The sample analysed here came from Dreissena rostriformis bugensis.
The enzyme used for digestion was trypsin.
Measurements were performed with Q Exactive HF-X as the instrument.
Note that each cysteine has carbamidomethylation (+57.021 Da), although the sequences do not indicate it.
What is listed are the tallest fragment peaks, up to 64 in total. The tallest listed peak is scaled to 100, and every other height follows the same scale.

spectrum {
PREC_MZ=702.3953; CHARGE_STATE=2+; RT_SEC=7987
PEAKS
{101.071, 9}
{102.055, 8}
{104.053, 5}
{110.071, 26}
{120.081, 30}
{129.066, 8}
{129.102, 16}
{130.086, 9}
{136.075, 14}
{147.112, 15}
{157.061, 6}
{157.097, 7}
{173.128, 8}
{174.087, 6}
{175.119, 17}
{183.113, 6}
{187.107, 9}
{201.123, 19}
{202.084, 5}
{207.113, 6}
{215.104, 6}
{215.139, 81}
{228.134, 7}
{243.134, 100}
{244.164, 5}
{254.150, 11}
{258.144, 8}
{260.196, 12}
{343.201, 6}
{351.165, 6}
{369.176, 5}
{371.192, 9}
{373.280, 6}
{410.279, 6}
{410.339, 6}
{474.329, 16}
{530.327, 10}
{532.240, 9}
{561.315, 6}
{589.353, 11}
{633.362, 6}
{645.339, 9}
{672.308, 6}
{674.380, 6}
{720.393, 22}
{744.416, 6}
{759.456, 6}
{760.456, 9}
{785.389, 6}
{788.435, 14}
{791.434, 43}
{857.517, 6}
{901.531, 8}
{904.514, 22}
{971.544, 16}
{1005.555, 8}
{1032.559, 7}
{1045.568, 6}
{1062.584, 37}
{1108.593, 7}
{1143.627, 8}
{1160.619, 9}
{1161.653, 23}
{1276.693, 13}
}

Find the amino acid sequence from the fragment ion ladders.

The uncharged mass of the precursor at m/z 702.3953 (2+) is 1402.776 Da.

y ladder as read from the C-terminus, with water plus a proton (19.018) as the base:
y1 147.112: +128.094 = K
y2 260.196: +113.084 = L/I
y3 373.280: +113.084 = L/I
y4 474.329: +101.049 = T
y5 589.353: +115.024 = D
y6 720.393: +131.040 = M
y7 791.434: +71.041 = A
y8 904.514: +113.080 = L/I
y9 1005.555: +101.041 = T
y10 1062.584: +57.029 = G
y11 1161.653: +99.069 = V
Intact peptide (MH+) less the final y ion: 242.13 = possibly E + L/I, or K + N (order not shown)

These steps get as far as (242.13 Da)VGTLAMDTLLK, leaving the gaps open. Mass does not tell L from I, so L stands for either.

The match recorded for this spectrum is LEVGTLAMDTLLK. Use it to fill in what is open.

242.13 Da is LE, whose residues add up to 242.127.
Peptide mass: 1402.774 Da (calculated).

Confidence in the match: 99%
Matched peaks: 147.112 y1, 260.196 y2, 373.280 y3, 474.329 y4, 589.353 y5, 720.393 y6, 791.434 y7, 904.514 y8, 1005.555 y9, 1062.584 y10, 1161.653 y11, 243.134 b2, 129.102 y1-H2O, 130.086 y1-NH3, 215.139 a2, 157.097 int VG, 258.144 int VGT, 102.055 imm. E, 104.053 imm. M